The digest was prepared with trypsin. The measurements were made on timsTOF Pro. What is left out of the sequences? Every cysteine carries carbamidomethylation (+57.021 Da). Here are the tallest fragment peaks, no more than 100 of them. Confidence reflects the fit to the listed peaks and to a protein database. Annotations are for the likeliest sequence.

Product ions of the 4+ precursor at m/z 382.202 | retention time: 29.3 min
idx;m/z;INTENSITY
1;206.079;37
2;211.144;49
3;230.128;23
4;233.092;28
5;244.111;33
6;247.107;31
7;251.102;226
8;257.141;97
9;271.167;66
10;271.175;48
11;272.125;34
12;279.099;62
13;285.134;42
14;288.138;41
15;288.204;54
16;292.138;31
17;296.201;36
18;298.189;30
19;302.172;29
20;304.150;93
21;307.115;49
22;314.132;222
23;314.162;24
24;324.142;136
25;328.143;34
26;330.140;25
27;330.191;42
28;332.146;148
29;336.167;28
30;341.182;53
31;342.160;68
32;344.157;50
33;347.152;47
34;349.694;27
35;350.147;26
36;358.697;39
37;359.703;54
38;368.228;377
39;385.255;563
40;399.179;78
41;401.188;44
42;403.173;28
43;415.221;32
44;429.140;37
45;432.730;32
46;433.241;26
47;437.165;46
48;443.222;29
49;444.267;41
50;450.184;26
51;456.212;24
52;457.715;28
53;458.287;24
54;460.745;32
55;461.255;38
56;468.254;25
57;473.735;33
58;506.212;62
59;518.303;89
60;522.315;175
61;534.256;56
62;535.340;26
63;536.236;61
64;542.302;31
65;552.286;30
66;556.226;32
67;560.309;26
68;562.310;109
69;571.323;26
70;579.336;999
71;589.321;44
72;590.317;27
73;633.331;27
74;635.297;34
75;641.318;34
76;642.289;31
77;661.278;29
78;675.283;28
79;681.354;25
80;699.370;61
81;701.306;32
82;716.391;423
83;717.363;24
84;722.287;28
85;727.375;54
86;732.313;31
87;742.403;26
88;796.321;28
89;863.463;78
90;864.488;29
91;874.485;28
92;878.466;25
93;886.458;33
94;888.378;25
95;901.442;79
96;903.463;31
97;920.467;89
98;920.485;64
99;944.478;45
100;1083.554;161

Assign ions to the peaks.
y2 288.20 | y3 385.26 | y4 522.32 | y5 579.34 | y6 716.39 | y6²⁺ 358.70 | y7 863.46 | y8 920.49 | y8²⁺ 460.75 | y9 1083.55 | y2-NH3 271.18 | y3-NH3 368.23 | y5-NH3 562.31 | y6-NH3 699.37 | y8-NH3 903.46 | y11-H2O²⁺ 641.32 | int. PL 211.14 | int. DY-CO 251.10 | int. FH-CO 257.14 | int. DY 279.10 | int. FH 285.13 | int. GHP 292.14 | int. HGH 332.15 | int. GFHG 399.18 | int. TDYG 437.17

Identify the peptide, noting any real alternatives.
ILTDYGFHGHPLR, probability 99%

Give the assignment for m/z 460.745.
At m/z 460.745: y8²⁺, corresponding to the last 8 residues (GFHGHPLR), charge 2+.

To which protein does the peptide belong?
NADH-quinone oxidoreductase subunit C (nuoC, Q9A6X2), residues 132 to 144.